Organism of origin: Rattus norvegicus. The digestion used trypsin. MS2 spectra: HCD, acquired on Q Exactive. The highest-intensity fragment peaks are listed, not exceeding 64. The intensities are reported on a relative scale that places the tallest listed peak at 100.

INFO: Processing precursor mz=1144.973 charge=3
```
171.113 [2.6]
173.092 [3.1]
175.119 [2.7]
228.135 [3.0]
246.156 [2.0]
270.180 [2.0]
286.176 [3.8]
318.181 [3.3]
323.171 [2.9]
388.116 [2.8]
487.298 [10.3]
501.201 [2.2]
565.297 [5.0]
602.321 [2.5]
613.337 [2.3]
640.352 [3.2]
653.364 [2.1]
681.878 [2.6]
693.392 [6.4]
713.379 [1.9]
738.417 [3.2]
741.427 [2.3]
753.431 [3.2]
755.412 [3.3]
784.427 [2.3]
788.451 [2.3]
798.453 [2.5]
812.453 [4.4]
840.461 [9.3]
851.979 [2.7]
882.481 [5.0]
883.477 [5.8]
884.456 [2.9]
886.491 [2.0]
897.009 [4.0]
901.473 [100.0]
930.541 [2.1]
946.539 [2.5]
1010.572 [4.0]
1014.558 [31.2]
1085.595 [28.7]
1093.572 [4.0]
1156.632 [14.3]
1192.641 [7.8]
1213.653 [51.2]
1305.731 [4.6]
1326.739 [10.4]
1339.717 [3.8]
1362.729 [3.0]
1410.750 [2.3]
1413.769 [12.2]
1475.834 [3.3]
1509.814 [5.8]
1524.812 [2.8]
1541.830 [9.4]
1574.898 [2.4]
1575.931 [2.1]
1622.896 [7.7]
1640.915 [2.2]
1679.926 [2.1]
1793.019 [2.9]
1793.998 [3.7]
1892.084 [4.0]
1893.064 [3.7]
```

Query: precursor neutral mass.
Subtract 1.00728 from the m/z and multiply the result by 3: 3431.897 Da.

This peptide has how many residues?
33 residues in total.

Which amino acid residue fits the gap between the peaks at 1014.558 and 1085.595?
The gap amounts to 71.037; the matching residue is alanine (A) at residue mass 71.037.

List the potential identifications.
GIFPPQLEKPTMAVIGLVQSLGAAIPTTDLQAR
Certainty: high, 99%
Not ruled out: none close

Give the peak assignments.
901.473: y8 | 1213.653: y12 | 1014.558: y9 | 1085.595: y10 | 1156.632: y11 | 1413.769: y14 | 1326.739: y13 | 487.298: y4 | 1541.830: y15 | 840.461: b16(2+) | 1622.896: b15 | 693.392: int PPQLEK | 1509.814: b14 | 565.297: int PPQLE | 1010.572: b9 | 1892.084: b18 | 897.009: b17(2+) | 1339.717: b12 | 755.412: b14(2+) | 318.181: b3 | 640.352: b6 | 753.431: b7 | 228.135: int VQ | 323.171: int PPQ | 884.456: y8-17 | 1793.019: b17 | 1524.812: y15-17 | 175.119: y1 | 171.113: b2 | 602.321: y5 | 946.539: b18(2+) | 1410.750: b13 | 613.337: int PTMAVI | 1679.926: b16 | 270.180: int VIG | 246.156: y2

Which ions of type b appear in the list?
b2, b3, b6, b7, b9, b12, b13, b14, b15, b16, b17 and b18.

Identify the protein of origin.
Flavin-containing monooxygenase 3 (Fmo3, Q9EQ76), residues 355 to 387.